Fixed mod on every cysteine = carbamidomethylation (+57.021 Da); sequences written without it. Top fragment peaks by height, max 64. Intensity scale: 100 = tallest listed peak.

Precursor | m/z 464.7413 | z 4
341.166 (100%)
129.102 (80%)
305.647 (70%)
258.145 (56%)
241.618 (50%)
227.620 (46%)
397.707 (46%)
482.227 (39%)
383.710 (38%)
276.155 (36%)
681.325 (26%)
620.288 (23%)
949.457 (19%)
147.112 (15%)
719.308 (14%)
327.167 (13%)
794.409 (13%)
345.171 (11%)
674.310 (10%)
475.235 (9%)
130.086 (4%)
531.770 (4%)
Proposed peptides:
1) RMGHAGAIISGGKGTADEK: confident
Formula: C76H130N26O26S
Theoretical neutral mass: 1854.9370 Da
Mass error: -0.5 ppm
Protein: Succinate--CoA ligase [ADP-forming] subunit alpha (sucD, Q88FB3)
Observed mass: 1854.936 Da
Residues whose order the peaks leave open: R1-G3, A5-G6, S10-K13, G14-D17
Explained peaks:
y_1-H2O: 129.102
y_1-NH3: 130.086
y_1: 147.112
b_4++: 241.618
y_2-H2O: 258.145
y_2: 276.155
b_6++: 305.647
b_7++: 341.166
b_3: 345.171
b_8++: 397.707
y_10++: 475.235
b_4: 482.227
y_11++: 531.770
y_6: 620.288
b_7: 681.325
b_8: 794.409
y_10: 949.457

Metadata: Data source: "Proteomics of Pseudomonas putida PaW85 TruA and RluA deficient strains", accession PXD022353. Origin (species): Pseudomonas putida KT2440. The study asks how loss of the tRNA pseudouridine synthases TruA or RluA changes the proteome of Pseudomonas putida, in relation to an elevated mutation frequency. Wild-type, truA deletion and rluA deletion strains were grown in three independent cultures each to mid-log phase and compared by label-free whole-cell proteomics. Experimental condition: strain: PaW85 (KT2440 isogenic); material: whole cells; genotype: rluA deletion; medium: M9 glucose + casamino acids; time: mid-log phase. Enzyme: trypsin. Instrument = LTQ Orbitrap XL.